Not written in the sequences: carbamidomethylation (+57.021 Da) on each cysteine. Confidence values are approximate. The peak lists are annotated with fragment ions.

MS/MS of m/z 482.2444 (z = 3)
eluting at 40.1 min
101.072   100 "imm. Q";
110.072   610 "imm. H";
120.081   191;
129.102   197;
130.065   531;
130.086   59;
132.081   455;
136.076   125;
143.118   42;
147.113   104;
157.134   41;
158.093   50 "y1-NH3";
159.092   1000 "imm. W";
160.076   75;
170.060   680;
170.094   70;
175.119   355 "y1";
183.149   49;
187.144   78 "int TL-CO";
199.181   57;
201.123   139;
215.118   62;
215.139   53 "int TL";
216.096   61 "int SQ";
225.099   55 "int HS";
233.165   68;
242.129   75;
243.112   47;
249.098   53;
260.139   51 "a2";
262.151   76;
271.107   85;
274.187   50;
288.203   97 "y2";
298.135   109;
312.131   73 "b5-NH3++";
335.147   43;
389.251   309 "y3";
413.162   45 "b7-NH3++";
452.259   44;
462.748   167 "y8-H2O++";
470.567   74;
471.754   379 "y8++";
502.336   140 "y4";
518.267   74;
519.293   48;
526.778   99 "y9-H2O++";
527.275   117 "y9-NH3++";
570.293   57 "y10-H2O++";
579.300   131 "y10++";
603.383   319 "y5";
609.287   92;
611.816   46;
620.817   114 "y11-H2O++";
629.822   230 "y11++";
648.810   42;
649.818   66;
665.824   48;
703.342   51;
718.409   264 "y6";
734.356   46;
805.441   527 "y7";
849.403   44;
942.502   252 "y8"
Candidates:
- WTSQHSDTLTLR (prob. 99%)
Formula: C62H97N19O21
Error: +0.5 ppm
Backbone bonds with an ion: 10 of 11
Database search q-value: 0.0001
Observed mass: 1443.711 Da

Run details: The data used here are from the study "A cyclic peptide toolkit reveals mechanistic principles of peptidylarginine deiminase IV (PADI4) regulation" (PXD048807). Biological source: Mus musculus. Sample details: strain: E14 mouse embryonic stem cells; material: cell lysate; genotype: stable expression of human PADI4; extract: cyclic peptide pull-down. Protease for the digest: trypsin. Acquisition: HCD on Q Exactive.